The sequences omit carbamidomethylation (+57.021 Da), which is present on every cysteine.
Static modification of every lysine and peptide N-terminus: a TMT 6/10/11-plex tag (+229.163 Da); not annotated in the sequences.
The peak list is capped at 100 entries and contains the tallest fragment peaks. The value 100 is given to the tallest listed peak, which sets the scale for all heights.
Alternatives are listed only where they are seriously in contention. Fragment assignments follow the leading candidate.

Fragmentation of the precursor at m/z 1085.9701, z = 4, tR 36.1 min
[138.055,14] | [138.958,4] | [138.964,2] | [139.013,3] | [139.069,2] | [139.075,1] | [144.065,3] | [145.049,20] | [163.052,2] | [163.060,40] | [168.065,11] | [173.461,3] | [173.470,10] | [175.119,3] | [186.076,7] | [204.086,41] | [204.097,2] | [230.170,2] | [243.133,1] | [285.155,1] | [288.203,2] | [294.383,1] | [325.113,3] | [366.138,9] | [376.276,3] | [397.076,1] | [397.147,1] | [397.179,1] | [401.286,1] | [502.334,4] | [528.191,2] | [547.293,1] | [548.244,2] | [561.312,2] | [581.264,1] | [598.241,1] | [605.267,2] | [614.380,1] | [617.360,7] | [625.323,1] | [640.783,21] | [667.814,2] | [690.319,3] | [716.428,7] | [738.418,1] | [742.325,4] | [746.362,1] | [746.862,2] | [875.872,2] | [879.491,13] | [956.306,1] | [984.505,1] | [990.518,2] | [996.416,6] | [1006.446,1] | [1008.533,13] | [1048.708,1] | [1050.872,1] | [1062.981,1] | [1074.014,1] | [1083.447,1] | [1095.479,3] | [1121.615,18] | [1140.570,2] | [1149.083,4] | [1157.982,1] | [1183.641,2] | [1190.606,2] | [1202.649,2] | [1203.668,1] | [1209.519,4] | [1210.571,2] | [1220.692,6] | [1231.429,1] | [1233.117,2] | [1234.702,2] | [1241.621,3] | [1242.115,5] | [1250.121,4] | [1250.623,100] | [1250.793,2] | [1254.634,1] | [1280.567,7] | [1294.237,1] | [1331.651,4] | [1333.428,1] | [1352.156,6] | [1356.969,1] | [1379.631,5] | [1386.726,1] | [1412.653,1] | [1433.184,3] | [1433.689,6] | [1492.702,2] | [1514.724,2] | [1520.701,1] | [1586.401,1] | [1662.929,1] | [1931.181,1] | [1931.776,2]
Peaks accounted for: 175.119 = y_1; 288.203 = y_2; 401.286 = y_3; 502.334 = y_4; 617.360 = y_5; 716.428 = y_6; 879.491 = y_7; 1008.533 = y_8; 1121.615 = y_9; 561.312 = y_9^2; 1220.692 = y_10; 1006.446 = b_7; 990.518 = y_8-H2O; 1203.668 = y_10-NH3; 138.055 = HexNAc fragment oxonium; 144.065 = HexNAc fragment oxonium; 168.065 = HexNAc-2H2O oxonium; 186.076 = HexNAc-H2O oxonium; 204.086 = HexNAc oxonium; 366.138 = HexHexNAc oxonium; 528.191 = Hex2HexNAc oxonium; 1149.083 = Y0^2; 1250.623 = Y1^2; 1352.156 = Y2^2; 1433.184 = Y3^2; 243.133 = IE internal; 285.155 = VNA internal; 230.170 = intact tag; 1433.689 = Y3^2 13C
Ranking:
1. NCSSDVNAVIEYVDTILR plus an N-glycan near 2044 Da; its composition is open | 90%

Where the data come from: The material is from Thermochaetoides thermophila. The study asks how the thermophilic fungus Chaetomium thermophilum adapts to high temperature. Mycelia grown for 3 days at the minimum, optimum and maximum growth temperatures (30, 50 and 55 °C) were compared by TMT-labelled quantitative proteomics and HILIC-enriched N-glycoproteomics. Sample conditions: strain: CGMCC 3.17990; material: mycelium; medium: CCM medium; time: 3 days growth; temperature: 30, 50 and 55 °C mixed in one TMT set; fraction: 3. Peptides were produced with trypsin as the protease. Instrument used: Q Exactive Plus. Fragmentation used: HCD.